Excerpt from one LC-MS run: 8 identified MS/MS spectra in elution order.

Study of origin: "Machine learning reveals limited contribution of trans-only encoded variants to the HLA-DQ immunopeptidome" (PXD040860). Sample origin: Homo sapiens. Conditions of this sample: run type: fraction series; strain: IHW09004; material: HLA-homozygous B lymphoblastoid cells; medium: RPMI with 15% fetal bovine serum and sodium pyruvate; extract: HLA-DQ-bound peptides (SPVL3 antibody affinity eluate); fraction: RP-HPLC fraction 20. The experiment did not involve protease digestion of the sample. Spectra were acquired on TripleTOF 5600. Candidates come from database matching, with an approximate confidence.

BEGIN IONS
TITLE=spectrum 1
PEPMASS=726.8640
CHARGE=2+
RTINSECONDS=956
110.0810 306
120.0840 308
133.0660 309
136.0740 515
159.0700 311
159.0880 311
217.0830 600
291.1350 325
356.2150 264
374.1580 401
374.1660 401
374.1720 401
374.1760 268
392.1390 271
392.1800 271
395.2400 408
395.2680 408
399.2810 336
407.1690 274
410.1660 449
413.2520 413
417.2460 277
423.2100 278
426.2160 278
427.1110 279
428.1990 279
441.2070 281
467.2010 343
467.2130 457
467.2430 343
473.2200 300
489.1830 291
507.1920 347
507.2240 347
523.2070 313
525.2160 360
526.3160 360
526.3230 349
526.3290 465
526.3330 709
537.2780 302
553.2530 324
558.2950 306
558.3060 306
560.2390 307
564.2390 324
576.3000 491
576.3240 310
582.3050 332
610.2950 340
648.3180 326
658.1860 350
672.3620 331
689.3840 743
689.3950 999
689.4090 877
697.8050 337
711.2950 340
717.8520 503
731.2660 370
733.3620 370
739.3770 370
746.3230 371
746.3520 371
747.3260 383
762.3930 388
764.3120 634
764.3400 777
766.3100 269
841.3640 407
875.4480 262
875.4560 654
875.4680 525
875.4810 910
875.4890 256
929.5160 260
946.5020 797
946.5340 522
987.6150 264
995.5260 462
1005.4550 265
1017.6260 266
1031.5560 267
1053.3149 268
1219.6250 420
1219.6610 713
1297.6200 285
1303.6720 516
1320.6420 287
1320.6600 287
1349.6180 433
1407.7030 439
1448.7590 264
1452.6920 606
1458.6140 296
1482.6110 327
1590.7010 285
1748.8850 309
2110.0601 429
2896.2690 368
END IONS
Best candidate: LGKNLYWADTGTN (99%)
Peak labels: 136.0740 Imm-Y; 217.0830 y2-NH3; 291.1350 y3; 374.1660 y4-H2O; 392.1800 y4; 395.2400 b4-H2O; 413.2520 b4; 526.3330 b5; 560.2390 y6-H2O; 672.3620 b6-NH3; 689.3950 b6; 717.8520 prec-H2O++; 746.3230 y7-H2O; 764.3120 y7; 875.4810 b7; 946.5020 b8; 1219.6250 b11; 1320.6600 b12

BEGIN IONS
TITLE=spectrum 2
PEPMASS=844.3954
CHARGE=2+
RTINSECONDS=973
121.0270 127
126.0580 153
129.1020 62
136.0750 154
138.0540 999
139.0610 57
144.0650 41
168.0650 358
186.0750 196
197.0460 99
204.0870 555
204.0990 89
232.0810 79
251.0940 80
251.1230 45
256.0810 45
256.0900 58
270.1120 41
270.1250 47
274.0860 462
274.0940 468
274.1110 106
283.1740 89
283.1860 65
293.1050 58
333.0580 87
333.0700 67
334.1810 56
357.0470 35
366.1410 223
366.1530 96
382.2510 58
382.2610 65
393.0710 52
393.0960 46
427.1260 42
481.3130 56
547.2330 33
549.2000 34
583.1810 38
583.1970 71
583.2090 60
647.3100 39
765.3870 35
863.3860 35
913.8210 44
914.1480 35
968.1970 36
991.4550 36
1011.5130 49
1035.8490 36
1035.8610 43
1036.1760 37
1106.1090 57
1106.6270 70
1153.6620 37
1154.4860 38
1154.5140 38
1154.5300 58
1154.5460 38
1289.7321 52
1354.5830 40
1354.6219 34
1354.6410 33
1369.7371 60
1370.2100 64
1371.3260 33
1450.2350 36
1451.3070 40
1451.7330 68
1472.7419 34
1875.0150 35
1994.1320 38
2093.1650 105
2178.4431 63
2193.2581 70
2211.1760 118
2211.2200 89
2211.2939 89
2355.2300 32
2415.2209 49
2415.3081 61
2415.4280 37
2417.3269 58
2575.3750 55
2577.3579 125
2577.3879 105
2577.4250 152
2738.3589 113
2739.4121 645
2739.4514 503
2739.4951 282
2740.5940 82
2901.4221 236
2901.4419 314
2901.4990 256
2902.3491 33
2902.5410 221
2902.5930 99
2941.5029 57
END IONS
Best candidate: GIYAEYQDTTYINH (90%)
Peak labels: 136.0750 Imm-Y; 270.1250 y2; 334.1810 b3; 647.3100 y5; 863.3860 y7; 991.4550 y8; 1154.5140 y9; 1354.5830 y11

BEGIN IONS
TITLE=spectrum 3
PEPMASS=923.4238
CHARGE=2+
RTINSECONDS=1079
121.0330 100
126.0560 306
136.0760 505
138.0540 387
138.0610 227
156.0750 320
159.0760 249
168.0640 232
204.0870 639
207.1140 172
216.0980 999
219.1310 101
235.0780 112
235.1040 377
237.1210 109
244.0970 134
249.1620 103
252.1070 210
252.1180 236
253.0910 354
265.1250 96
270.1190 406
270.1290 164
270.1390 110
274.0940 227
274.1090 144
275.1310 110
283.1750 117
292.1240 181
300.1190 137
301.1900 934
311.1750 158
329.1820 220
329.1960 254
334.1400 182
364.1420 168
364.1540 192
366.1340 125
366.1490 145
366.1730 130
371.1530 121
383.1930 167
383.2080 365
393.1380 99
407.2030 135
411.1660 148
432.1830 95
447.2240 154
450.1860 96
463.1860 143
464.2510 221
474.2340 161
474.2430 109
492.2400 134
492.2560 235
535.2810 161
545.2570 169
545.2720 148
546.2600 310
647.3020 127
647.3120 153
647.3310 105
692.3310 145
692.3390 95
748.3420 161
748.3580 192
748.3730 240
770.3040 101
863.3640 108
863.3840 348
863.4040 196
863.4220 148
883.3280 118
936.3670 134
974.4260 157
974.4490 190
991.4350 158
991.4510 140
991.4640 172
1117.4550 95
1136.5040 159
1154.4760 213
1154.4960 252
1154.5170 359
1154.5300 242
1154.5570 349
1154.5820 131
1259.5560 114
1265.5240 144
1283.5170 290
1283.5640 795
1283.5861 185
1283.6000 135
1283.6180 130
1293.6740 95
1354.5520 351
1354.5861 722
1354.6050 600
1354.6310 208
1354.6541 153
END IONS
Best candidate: TGGIYAEYQDTTYINH (99%)
Peak labels: 136.0760 Imm-Y; 156.0750 y1; 159.0760 b2; 216.0980 b3; 252.1070 y2-H2O; 253.0910 y2-NH3; 270.1190 y2; 311.1750 b4-H2O; 329.1820 b4; 366.1730 y3-NH3; 383.2080 y3; 464.2510 a5; 474.2340 b5-H2O; 492.2400 b5; 545.2720 b6-H2O; 546.2600 y4; 647.3120 y5; 692.3310 b7; 748.3580 y6; 863.3840 y7; 974.4260 y8-NH3; 991.4510 y8; 1136.5040 y9-H2O; 1154.5170 y9; 1265.5240 y10-H2O; 1283.5640 y10; 1354.5861 y11

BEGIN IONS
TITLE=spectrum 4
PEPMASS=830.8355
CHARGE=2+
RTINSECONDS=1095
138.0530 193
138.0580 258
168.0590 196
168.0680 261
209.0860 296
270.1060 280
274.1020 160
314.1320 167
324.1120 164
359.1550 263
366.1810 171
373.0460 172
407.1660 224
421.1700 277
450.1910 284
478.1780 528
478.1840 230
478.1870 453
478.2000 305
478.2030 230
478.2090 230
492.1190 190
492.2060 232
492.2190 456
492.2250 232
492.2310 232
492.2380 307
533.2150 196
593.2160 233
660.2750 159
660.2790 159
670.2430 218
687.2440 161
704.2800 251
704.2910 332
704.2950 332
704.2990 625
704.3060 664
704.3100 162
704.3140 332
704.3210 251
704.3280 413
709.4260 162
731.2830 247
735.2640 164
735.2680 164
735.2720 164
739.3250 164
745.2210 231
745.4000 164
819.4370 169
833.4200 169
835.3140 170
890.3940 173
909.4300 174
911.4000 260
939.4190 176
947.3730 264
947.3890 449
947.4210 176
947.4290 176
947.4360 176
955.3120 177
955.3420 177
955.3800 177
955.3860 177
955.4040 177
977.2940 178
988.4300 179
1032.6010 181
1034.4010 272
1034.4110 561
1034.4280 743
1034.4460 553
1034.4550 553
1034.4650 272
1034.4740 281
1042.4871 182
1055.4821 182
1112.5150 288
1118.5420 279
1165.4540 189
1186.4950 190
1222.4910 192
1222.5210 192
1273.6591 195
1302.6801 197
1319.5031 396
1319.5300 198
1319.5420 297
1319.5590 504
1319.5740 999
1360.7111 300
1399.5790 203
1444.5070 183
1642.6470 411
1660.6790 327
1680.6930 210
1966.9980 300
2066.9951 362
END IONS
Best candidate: EPDPGMSGWPDGRME (99%)
Peak labels: 314.1320 a3; 421.1700 b4-H2O; 478.1870 b5-H2O; 492.2250 y4; 660.2790 y12++; 704.3060 y6; 890.3940 y7; 947.3890 y8; 1034.4280 y9; 1165.4540 y10; 1222.4910 y11; 1319.5590 y12; 1660.6790 prec

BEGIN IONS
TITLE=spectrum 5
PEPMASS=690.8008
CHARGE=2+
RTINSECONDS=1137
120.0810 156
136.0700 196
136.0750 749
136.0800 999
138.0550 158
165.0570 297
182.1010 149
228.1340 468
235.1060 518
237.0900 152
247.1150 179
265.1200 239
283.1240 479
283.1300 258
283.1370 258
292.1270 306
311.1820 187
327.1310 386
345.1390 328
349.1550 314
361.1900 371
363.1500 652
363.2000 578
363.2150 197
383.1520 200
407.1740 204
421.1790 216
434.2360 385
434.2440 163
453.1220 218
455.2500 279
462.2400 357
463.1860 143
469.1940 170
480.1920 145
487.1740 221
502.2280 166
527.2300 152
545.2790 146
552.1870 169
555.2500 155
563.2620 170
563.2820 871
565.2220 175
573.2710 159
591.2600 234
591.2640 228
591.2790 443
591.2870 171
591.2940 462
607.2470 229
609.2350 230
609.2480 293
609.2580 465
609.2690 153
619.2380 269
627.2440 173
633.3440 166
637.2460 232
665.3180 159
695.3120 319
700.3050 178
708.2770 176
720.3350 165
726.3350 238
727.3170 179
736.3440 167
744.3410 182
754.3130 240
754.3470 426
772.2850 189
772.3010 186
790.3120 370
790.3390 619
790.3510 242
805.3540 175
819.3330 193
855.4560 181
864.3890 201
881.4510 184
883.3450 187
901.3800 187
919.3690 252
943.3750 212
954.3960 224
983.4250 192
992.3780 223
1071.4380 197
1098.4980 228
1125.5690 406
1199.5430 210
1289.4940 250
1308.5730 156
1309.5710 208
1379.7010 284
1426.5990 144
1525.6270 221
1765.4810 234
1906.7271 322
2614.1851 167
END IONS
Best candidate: GGIYAEYQDTTY (99%)
Peak labels: 136.0750 Imm-Y; 228.1340 b3; 265.1200 y2-H2O; 283.1300 y2; 434.2440 a5; 462.2400 b5; 563.2820 a6; 573.2710 b6-H2O; 591.2790 b6; 609.2480 y5-H2O; 736.3440 b7-H2O; 754.3470 b7; 772.3010 y6-H2O; 790.3120 y6; 864.3890 b8-H2O; 919.3690 y7; 1199.5430 b11

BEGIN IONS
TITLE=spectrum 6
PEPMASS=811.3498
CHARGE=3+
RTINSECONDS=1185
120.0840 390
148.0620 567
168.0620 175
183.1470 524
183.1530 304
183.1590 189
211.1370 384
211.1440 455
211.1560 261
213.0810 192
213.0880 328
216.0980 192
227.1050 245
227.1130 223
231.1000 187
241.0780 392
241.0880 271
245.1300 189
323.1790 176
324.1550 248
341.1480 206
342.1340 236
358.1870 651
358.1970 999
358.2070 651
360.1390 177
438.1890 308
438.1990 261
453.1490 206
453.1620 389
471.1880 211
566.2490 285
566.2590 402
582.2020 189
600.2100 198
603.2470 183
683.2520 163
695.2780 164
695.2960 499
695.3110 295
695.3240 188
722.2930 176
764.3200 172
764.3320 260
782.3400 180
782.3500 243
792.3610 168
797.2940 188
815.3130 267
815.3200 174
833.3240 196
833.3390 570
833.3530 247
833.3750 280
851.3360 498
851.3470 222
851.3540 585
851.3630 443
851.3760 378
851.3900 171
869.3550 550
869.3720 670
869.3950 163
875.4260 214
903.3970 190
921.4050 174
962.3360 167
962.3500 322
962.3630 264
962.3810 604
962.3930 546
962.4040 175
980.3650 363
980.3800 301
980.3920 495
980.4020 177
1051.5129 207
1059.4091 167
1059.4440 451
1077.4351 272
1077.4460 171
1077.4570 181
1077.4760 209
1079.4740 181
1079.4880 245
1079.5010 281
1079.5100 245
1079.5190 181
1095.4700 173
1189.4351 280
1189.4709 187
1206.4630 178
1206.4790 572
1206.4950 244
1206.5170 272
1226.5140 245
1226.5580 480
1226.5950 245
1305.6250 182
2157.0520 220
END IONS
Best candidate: EEETETNFPEPPQDQESSPIE (90%)
Peak labels: 148.0620 y1; 231.1000 a2; 241.0780 b2-H2O; 358.1970 y3; 360.1390 a3; 600.2100 b5-H2O; 815.3130 b7-H2O; 833.3240 b7; 962.3810 b8-H2O; 980.3800 b8; 1059.4440 b9-H2O; 1077.4351 b9; 1189.4709 b10-NH3; 1206.4790 b10; 1226.5580 y11

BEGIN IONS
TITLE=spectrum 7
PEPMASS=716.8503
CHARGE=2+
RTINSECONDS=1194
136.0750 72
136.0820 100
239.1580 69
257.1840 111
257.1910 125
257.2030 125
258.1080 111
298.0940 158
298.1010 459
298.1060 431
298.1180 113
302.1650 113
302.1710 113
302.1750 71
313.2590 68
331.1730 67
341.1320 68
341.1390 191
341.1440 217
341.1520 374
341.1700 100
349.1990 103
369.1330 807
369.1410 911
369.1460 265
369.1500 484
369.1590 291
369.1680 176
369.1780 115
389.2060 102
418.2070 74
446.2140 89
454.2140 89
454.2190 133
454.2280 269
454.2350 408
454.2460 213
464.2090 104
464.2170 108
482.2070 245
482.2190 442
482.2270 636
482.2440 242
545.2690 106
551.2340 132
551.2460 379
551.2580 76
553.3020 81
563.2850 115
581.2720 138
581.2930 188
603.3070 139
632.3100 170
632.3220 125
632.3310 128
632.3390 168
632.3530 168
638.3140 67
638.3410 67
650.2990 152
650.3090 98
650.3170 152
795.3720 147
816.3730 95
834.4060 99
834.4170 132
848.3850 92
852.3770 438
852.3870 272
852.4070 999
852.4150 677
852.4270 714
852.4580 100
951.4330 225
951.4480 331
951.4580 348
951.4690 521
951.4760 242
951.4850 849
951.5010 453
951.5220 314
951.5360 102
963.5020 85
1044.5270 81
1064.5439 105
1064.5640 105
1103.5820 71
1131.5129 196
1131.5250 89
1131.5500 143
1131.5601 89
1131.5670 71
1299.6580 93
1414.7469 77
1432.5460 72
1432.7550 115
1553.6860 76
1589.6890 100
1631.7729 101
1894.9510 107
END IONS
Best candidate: [Gln->pyro-Glu]-QDAAIVGYKDSPSV (99%)
Peak labels: 136.0750 Imm-Y; 258.1080 internal DAA; 298.1010 b3; 302.1710 y3; 341.1440 a4; 369.1410 b4; 389.2060 y4; 454.2280 a5; 464.2170 b5-H2O; 482.2270 b5; 553.3020 a6; 563.2850 b6-H2O; 581.2930 b6; 632.3220 y6; 638.3140 b7; 834.4060 y8-H2O; 852.4070 y8; 951.4760 y9; 1064.5640 y10; 1131.5250 b11

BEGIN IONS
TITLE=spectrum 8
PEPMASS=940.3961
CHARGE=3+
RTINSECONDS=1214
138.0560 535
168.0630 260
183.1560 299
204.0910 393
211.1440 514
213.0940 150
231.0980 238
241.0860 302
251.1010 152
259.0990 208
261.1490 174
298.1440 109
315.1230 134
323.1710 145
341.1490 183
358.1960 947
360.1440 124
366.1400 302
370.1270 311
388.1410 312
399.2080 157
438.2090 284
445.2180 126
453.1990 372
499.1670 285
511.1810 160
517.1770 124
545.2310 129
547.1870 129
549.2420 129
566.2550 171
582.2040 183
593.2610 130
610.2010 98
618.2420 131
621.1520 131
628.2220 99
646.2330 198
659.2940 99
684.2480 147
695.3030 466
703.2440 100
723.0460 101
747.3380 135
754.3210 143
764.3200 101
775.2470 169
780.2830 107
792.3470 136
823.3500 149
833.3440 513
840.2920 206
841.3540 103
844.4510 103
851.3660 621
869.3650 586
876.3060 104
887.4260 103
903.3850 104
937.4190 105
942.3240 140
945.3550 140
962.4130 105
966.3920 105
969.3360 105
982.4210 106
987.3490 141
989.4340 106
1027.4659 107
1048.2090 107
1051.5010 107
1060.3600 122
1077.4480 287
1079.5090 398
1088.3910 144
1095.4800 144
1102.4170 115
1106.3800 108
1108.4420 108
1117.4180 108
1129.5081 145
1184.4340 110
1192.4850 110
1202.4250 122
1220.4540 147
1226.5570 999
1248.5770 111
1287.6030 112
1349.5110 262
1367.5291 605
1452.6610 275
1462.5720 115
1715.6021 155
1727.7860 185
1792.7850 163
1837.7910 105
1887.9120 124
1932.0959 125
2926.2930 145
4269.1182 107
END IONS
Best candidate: EEEEEETETNFPEPPQDQESSPIE (90%)
Peak labels: 231.0980 a2; 241.0860 b2-H2O; 259.0990 b2; 261.1490 y2; 323.1710 internal PPQ; 341.1490 internal PQD; 358.1960 y3; 360.1440 a3; 370.1270 b3-H2O; 388.1410 b3; 499.1670 b4-H2O; 517.1770 b4; 628.2220 b5-H2O; 646.2330 b5; 695.3030 internal PPQDQE; 876.3060 b7; 987.3490 b8-H2O; 1088.3910 b9-H2O; 1106.3800 b9; 1129.5081 y10; 1202.4250 b10-H2O; 1220.4540 b10; 1226.5570 y11; 1349.5110 b11-H2O; 1367.5291 b11; 1452.6610 y13